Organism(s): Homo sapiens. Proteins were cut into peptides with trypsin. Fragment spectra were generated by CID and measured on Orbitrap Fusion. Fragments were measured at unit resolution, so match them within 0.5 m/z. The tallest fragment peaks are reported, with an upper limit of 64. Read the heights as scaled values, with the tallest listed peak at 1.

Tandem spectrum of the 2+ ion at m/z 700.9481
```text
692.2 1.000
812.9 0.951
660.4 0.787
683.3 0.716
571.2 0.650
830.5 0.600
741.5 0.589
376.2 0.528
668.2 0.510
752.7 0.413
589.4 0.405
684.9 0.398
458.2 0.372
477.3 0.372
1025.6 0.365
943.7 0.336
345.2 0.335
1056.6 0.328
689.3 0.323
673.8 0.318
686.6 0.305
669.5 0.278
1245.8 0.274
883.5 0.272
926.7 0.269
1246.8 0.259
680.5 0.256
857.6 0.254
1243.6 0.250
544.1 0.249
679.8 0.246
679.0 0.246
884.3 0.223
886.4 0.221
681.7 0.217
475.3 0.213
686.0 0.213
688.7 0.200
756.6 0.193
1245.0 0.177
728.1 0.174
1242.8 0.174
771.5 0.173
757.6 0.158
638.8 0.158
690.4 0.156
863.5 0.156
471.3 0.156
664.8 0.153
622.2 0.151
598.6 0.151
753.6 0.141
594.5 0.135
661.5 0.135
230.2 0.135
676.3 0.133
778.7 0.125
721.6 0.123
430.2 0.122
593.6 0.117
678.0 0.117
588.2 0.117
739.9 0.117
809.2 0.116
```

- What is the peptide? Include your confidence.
  [TMT6plex]-DLLK[Acetyl]ANVK[TMT6plex] (confidence 0.99)

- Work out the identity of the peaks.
  376.2 is y1 +K[TMT6plex], 475.3 is y2 +V, 589.4 is y3 +N, 660.4 is y4 +A, 830.5 is y5 +K[Acetyl], 943.7 is y6 +L, 1056.6 is y7 +L, 345.2 is b1 +[TMT6plex]-D, 458.2 is b2 +L, 571.2 is b3 +L, 741.5 is b4 +K[Acetyl], 1025.6 is b7 +ANV, 926.7 is b6 or y6-NH3, 692.2 is precursor-H2O++, 661.5 is y4 13C

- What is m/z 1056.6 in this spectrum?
  You are looking at y7 at m/z 1056.6, which corresponds to the last 7 residues (LLKANVK), charge 1+.